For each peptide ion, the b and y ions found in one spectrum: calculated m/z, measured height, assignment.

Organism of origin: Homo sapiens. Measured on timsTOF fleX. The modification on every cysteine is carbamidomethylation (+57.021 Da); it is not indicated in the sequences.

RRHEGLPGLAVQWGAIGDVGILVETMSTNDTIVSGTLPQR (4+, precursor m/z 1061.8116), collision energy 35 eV
758.416|22 y7
857.484|100 y8
970.568|67 y9
1071.616|55 y10
1186.680|35 b11
1378.737|72 b26(2+)

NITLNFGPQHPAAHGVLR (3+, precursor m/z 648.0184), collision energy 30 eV
620.339|74 y12(2+)
723.426|68 y7
807.437|88 y15(2+)
857.452|20 b8
857.960|20 y16(2+)
957.538|70 y9
1085.596|100 y10

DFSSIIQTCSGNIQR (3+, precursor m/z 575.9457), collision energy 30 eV
532.251|100 y9(2+)
834.389|64 y7
935.436|69 y8
1063.495|59 y9

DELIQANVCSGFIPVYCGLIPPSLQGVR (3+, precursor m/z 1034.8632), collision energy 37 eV
853.489|93 y8
883.452|18 b8
884.993|84 y16(2+)
966.573|100 y9
1030.553|98 y19(2+)
1079.657|79 y10
1110.569|79 y20(2+)

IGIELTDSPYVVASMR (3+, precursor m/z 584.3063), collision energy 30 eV
613.298|28 y11(2+)
662.365|39 y6
819.414|14 y15(2+)
825.429|54 y7
829.430|71 b8
922.482|34 y8
926.483|30 b9
1009.514|61 y9
1089.546|100 b10

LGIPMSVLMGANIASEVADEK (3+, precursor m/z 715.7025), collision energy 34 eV
481.245|28 y9(2+)
811.475|59 b8
848.400|72 y8
931.455|40 y18(2+)
942.515|11 b9
961.484|100 y9
987.997|84 y19(2+)
999.537|13 b10
1016.508|14 y20(2+)
1070.574|43 b11
1075.527|43 y10
1184.617|79 b12
1203.585|44 y12

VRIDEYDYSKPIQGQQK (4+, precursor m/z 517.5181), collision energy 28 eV
588.310|28 y5
740.378|49 b12(2+)
798.447|33 y7
891.421|65 b7
926.542|81 y8
1013.574|74 y9
1054.484|93 b8
1141.516|100 b9

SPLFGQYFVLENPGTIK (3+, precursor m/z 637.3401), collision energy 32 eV
630.325|100 b6
871.488|100 y8
940.456|52 b8
970.557|91 y9
1039.525|52 b9

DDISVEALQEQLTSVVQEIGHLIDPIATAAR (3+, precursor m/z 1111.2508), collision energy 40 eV
843.409|65 b8
902.010|55 y17(2+)
945.526|16 y18(2+)
971.468|68 b9
996.050|100 y19(2+)
1052.592|61 y20(2+)
1100.511|74 b10
1116.621|18 y21(2+)
1181.142|48 y22(2+)
1245.172|58 y23(2+)

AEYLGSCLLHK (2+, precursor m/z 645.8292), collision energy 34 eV
621.288|11 b6
814.424|40 y7
927.508|100 y8
1007.487|18 b9
1090.571|39 y9
1144.546|17 b10

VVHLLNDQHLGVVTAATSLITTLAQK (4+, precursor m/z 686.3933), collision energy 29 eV
884.989|40 b17(2+)
887.556|50 y8
919.500|39 b8
928.505|67 b18(2+)
974.588|48 y9
976.562|24 y19(2+)
985.047|12 b19(2+)
1041.589|100 b20(2+)
1075.636|12 y10

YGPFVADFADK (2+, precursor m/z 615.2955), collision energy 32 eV
765.378|6 y7
897.414|7 b8
912.446|43 y8
968.451|18 b9
1009.499|100 y9
1066.520|76 y10
1083.478|16 b10

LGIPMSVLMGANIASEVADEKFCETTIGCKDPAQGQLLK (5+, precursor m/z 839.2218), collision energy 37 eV
714.387|61 y13(2+)
854.509|100 y8
942.515|62 b9
959.972|59 y17(2+)
969.536|21 y9
999.537|71 b10
1033.506|61 y18(2+)
1070.574|30 b11
1097.553|35 y19(2+)
1097.631|65 y10
1137.579|52 b22(2+)
1184.617|17 b12
1255.107|44 y22(2+)
1455.770|38 b15

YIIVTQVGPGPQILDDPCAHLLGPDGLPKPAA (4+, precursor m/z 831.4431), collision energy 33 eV
807.427|83 y16(2+)
864.941|50 y17(2+)
922.454|100 y18(2+)
922.499|17 y10
978.996|68 y19(2+)
1028.578|35 b10
1035.538|47 y20(2+)
1035.583|71 y11
1099.567|86 y21(2+)
1253.689|88 b12
1335.683|65 b25(2+)